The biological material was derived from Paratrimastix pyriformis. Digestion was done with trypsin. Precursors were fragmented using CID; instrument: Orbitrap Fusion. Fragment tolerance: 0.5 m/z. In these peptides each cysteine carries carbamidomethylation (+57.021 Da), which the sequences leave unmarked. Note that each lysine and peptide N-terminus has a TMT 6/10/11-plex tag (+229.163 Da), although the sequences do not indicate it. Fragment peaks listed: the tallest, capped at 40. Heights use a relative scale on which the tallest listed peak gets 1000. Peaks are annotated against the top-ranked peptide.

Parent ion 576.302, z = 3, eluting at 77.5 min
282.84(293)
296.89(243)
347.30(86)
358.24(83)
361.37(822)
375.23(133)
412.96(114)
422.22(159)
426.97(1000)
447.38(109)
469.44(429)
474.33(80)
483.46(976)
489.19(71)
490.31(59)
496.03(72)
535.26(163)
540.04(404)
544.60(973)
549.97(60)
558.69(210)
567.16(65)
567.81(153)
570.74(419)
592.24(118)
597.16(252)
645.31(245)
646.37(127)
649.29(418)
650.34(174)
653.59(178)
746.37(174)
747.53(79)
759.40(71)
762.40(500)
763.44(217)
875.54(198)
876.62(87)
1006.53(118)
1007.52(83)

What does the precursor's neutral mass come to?
Result 1725.884 Da; calc: (m/z − 1.00728) × 3.

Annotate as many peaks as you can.
ion	m/z
y3	422.22
y4	535.26
y5	649.29
y6	762.40
y7	875.54
y8	1006.53
b1	358.24
b3	592.24
b3^2+	296.89
b4^2+	361.37
b5^2+	426.97
b6^2+	483.46
b7^2+	540.04
b8^2+	597.16
b9^2+	653.59
b6-H2O^2+	474.33
y5 13C	650.34
y6 13C	763.44
y7 13C	876.62
y8 13C	1007.52

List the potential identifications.
1. QPHEMILNLCSR [confident]

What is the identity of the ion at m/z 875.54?
The signal at m/z 875.54 is annotated y7: the last 7 residues (ILNLCSR), charge 1+.

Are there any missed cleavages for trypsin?
There are none.

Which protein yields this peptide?
valine--tRNA ligase (PAPYR_5117, A0ABQ8UM49), residues 391 to 402.